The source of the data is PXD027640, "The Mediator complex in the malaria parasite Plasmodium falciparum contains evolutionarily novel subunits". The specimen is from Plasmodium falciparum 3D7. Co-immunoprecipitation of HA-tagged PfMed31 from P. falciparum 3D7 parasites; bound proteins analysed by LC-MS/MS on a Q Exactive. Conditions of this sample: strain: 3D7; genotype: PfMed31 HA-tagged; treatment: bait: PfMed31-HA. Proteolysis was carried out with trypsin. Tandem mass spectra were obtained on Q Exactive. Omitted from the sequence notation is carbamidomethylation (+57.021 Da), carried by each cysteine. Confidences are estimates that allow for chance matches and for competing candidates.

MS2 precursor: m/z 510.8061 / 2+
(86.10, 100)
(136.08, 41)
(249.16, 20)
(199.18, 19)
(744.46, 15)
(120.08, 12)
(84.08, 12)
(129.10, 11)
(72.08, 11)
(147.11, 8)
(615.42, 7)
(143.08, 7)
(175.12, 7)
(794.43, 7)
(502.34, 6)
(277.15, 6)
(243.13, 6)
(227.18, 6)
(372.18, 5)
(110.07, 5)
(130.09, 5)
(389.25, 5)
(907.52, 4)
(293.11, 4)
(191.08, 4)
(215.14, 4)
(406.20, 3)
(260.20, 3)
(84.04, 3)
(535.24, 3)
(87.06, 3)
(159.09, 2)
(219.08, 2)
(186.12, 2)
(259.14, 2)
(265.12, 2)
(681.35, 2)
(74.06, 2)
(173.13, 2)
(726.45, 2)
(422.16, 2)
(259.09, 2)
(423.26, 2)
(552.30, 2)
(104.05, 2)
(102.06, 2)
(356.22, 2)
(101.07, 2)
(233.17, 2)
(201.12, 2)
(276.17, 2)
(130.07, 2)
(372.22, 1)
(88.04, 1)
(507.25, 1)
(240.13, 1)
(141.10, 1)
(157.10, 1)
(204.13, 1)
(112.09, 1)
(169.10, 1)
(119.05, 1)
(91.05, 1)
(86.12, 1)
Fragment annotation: 147.11 is y1; 260.20 is y2; 423.26 is y3; 552.30 is y4; 681.35 is y5; 794.43 is y6; 907.52 is y7; 227.18 is b2; 129.10 is y1-18; 130.09 is y1-17; 199.18 is a2; 215.14 is internal IE-28; 243.13 is internal IE; 249.16 is internal YI-28; 259.09 is internal EE; 265.12 is internal EY-28; 277.15 is internal YI; 293.11 is internal EY; 356.22 is internal IIE; 372.18 is internal IEE; 406.20 is internal EYI; 422.16 is internal EEY; 535.24 is internal IEEY; 84.04 is E-18 immonium; 84.08 is K-17 immonium; 86.10 is L/I immonium; 102.06 is E immonium; 136.08 is Y immonium
Candidate sequences:
- IIIEEYIK (strong)
Chemical formula: C49H81N9O14; Calculated mass: 1019.5903 Da; Mass error: +7.2 ppm; Intensity explained: 70%; Backbone bonds with an ion: 7 of 7; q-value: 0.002; Organism: Plasmodium falciparum